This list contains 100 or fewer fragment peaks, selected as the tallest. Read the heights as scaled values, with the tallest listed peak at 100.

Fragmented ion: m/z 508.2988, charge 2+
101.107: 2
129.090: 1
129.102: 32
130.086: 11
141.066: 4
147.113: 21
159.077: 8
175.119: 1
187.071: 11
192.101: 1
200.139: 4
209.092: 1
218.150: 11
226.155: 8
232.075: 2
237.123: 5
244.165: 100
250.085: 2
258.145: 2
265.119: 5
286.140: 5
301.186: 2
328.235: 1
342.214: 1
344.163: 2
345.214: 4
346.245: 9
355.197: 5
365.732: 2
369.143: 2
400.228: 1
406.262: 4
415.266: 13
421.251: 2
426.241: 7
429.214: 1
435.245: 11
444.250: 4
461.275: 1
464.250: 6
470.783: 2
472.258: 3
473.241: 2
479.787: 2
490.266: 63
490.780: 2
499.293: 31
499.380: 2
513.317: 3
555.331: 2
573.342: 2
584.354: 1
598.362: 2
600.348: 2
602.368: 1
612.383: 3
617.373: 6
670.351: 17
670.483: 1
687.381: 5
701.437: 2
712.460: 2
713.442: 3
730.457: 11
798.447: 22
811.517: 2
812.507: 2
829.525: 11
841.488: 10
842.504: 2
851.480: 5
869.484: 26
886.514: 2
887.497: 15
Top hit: GEVIRDKAK [confident]
Chemical formula: C43H78N14O14 | Calculated monoisotopic mass: 1014.5822 Da | Precursor error: +0.8 ppm | Intensity explained: 53% | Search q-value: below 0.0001
Labelled peaks:
- immonium K, 101.107
- y1-H2O, 129.102
- y1-NH3, 130.086
- y1, 147.113
- a2, 159.077
- b2, 187.071
- y2-H2O, 200.139
- y2, 218.150
- a3, 258.145
- b3, 286.140
- y3-H2O, 328.235
- y3, 346.245
- y6++, 365.732
- internal-RDK, 400.228
- y7-H2O++, 406.262
- y7++, 415.266
- b8-H2O++, 426.241
- b8++, 435.245
- y4-NH3, 444.250
- y4, 461.275
- y8-H2O++, 470.783
- y8++, 479.787
- prec-H2O++, 499.293
- internal-IRDK, 513.317
- y5-NH3, 600.348
- y5, 617.373
- b6, 670.351
- y6, 730.457
- b7, 798.447
- y7-H2O, 811.517
- y7, 829.525
- a8, 841.488
- b8-H2O, 851.480
- b8, 869.484

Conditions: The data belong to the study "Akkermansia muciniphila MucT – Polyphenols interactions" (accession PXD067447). Source organism: Akkermansia muciniphila ATCC BAA-835. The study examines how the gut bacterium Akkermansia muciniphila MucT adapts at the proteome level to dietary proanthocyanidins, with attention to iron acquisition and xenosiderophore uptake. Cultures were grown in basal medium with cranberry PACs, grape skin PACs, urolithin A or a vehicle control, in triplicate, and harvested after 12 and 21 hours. Protease for the digest: trypsin. Measured on Orbitrap Exploris 480 (HCD).